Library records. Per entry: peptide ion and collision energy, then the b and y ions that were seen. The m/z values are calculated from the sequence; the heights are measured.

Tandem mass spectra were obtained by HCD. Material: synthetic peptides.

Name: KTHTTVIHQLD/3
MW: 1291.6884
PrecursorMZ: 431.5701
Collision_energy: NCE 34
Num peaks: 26
134.045 100 y1
184.108 8 b3++
230.150 7 b2
234.632 9 b4++
247.129 37 y2
285.156 8 b5++
334.690 4 b6++
362.703 3 y6++
367.209 23 b3
375.187 22 y3
391.232 3 b7++
413.227 2 y7++
459.761 54 b8++
512.246 28 y4
523.791 22 b9++
532.280 2 y9++
569.304 5 b5
580.333 3 b10++
582.804 3 y10++
625.330 19 y5
668.373 8 b6
724.399 9 y6
781.457 17 b7
825.446 5 y7
918.516 6 b8
926.494 2 y8

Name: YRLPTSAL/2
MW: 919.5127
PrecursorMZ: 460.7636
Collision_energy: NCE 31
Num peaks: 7
132.102 100 y1
203.139 35 y2
320.172 27 b2
433.256 24 b3
631.356 25 b5
718.388 81 b6
789.425 84 b7

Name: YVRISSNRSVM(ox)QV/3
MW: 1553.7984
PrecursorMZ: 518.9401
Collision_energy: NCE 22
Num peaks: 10
118.086 10 y1
246.145 10 y2
263.139 1 b2
393.180 4 y3
488.770 5 b8++
532.286 3 b9++
581.820 35 b10++
646.841 3 y11++
655.338 100 b11++
719.367 71 b12++

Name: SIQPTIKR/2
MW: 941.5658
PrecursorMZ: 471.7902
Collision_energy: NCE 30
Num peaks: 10
175.119 7 y1
201.123 19 b2
303.214 3 y2
307.703 5 y5++
329.182 8 b3
371.732 3 y6++
416.298 1 y3
517.346 4 y4
614.398 100 y5
742.457 33 y6